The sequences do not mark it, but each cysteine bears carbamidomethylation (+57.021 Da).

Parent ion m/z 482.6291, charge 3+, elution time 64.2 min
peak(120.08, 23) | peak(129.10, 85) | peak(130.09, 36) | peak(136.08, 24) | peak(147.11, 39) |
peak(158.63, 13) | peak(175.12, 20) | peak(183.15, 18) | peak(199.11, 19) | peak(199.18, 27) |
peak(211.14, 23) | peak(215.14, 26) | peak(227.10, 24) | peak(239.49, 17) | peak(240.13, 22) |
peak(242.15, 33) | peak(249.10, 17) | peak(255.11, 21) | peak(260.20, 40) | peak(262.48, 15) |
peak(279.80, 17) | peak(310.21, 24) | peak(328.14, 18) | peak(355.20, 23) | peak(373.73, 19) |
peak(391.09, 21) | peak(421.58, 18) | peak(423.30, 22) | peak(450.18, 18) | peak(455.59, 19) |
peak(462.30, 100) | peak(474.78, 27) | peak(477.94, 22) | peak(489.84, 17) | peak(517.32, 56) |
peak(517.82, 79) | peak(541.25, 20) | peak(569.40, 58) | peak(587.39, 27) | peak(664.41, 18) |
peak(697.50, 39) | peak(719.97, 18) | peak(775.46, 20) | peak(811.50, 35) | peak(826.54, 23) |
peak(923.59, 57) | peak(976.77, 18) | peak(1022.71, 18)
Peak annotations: 147.11 -> y1+ +K | 260.20 -> y2+ +L | 569.40 -> y5+ +PIV | 697.50 -> y6+ +K | 826.54 -> y7+ +E | 923.59 -> y8+ +P | 462.30 -> y8++ | 129.10 -> y1-H2O+ | 130.09 -> y1-NH3+ | 517.32 -> y9-H2O++ | 517.82 -> y9-NH3++ | 310.21 -> internal PIV | 355.20 -> internal PEK | 423.30 -> internal PIVL | 664.41 -> internal PEKPIV
Best match: (-17.03)-QGLLQPEKPIVLK
Confidence in the match: 50%
Alternative assignments: (-17.03)-QGILQPEKPIVLK (50%)
Observed mass: 1444.865 Da

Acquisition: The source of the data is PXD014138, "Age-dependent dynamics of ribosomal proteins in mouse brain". The sample comes from Mus musculus. Peptides were generated by digestion with trypsin. Measurements were performed with Orbitrap Fusion as the instrument.